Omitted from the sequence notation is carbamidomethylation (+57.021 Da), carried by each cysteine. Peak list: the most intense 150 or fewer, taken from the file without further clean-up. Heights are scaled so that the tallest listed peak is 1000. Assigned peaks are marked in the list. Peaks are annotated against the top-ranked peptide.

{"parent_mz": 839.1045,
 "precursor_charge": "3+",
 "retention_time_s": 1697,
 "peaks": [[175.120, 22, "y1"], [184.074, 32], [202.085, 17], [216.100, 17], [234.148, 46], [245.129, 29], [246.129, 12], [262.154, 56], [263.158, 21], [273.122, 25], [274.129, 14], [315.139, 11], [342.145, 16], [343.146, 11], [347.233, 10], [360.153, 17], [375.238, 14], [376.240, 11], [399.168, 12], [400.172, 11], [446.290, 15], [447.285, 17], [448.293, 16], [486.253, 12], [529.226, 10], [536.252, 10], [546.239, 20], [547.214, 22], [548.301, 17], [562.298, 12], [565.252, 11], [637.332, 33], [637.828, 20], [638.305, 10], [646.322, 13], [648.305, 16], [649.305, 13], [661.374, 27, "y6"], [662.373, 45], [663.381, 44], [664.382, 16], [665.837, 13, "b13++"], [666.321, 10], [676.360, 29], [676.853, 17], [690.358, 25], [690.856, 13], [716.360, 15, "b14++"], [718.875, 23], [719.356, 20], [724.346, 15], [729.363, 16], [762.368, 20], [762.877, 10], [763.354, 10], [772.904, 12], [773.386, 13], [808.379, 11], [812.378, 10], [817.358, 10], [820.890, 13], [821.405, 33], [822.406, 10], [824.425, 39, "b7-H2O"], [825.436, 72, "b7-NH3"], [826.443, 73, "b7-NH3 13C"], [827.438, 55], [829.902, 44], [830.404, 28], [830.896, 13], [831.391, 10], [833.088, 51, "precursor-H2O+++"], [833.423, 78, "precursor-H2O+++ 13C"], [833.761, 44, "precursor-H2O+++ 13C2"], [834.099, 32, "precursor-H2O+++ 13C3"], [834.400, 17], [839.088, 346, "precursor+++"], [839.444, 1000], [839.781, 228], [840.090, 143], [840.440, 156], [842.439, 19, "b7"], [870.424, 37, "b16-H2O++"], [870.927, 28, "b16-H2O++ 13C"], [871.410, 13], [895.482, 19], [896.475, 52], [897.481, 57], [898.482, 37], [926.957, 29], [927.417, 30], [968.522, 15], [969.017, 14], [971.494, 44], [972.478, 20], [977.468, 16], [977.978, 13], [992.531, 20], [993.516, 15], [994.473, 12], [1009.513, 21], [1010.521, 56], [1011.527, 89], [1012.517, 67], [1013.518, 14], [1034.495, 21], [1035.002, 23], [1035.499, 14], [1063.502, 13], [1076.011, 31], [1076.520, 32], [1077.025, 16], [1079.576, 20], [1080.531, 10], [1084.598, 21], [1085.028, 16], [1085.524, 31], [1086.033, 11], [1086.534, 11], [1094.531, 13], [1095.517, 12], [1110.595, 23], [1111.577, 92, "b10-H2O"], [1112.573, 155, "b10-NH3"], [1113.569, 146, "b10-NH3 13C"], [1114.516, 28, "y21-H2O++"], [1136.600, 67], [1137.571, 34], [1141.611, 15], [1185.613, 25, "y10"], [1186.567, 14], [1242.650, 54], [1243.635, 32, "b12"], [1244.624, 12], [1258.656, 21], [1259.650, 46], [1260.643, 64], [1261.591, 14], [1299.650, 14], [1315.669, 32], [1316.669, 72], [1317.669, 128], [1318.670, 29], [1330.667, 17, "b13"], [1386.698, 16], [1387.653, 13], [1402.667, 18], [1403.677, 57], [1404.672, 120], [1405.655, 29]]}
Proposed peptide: RLEWVASISSGGSTYYPDSVKGR
Match probability: 90%
Modifications: none
Formula: C111H171N31O36
Theoretical neutral mass: 2514.2503 Da
Precursor error: +16.4 ppm
Intensity explained: 23%
Cleavages seen: 6 of 22
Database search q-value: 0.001
Residues the ladder does not order: R1-S7, I8-G12, Y15-P17, D18-G22

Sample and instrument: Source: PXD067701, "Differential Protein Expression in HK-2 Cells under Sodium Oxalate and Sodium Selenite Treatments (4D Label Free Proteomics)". Species of origin: Homo sapiens. Sample conditions: strain: HK-2; material: cells. Digestion of the proteins employed trypsin. The mass spectrometer used was Q Exactive, with HCD as the fragmentation method.